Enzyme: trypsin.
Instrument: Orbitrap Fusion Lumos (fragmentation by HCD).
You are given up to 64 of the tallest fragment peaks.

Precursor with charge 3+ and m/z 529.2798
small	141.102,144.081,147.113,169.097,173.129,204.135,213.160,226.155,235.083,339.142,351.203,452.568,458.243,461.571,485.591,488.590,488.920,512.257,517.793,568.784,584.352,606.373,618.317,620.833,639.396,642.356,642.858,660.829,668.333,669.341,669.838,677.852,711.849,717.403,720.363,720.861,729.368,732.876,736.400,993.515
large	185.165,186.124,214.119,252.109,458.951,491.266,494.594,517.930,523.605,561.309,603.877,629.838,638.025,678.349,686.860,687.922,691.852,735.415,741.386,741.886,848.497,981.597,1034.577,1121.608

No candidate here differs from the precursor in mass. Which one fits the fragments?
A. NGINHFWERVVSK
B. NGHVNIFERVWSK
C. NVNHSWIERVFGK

(C)

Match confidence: secure
Peak identities: y1 (147.113), y2 (204.135), y3 (351.203), y5 (606.373), y6 (735.415), y7 (848.497), y8 (1034.577), y8^2 (517.793), y9 (1121.608), y9^2 (561.309), y10^2 (629.838), y11^2 (686.860), y11^3 (458.243), y12^2 (736.400), y12^3 (491.266), b2 (214.119), b9^2 (568.784), b10^2 (618.317), b11^2 (691.852), b12^2 (720.363), y6-H2O (717.403), y10-H2O^2 (620.833), y11-H2O^2 (677.852), y11-NH3^2 (678.349), b12-NH3^2 (711.849), a2 (186.124), precursor-NH3^3 (523.605), int NH (252.109), int NHS (339.142), b12^2 iso1 (720.861)